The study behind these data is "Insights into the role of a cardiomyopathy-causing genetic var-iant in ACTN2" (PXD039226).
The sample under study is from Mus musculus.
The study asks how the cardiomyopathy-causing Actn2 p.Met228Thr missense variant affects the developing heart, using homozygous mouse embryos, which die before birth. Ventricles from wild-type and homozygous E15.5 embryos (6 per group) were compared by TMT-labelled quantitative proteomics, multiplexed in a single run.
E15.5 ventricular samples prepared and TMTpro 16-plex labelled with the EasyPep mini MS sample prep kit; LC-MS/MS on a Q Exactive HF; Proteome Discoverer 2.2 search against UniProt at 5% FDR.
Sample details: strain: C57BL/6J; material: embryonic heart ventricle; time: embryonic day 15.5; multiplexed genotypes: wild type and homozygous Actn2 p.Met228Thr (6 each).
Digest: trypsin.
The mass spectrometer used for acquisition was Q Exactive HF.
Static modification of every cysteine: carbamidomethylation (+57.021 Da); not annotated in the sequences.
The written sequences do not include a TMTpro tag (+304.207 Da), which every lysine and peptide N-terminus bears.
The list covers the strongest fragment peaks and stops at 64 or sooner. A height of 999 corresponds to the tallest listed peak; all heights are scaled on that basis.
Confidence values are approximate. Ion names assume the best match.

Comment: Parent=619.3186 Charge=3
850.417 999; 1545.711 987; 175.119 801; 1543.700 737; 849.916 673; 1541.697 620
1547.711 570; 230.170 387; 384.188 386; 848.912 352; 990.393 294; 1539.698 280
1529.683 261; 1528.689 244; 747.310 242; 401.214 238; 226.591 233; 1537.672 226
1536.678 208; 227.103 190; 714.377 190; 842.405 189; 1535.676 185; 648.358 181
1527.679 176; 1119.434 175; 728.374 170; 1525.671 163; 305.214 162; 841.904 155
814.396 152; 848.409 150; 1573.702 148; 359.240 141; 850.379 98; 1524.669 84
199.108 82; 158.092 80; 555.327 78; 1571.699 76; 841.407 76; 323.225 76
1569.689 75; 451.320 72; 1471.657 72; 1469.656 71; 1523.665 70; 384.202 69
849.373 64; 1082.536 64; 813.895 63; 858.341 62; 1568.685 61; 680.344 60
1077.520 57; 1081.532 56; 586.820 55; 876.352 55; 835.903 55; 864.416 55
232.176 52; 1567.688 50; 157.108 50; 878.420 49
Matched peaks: 175.119 = y1; 401.214 = y3; 747.310 = y6; 876.352 = y7; 990.393 = y8; 1119.434 = y9; 555.327 = b4^2; 648.358 = b6^2; 728.374 = b7^2; 157.108 = y1-18; 158.092 = y1-17; 384.188 = y3-17; 858.341 = y7-18; 305.214 = intact tag
Sequence: KENEEGCPER - 99%
Chemical formula: C64[13C]14H128N18[15N]4O27S
Backbone bonds with an ion: 7 of 9
Species: Mus musculus
Precursor neutral mass: 1854.934 Da
Residues the ladder does not order: E5-G6, P8-E9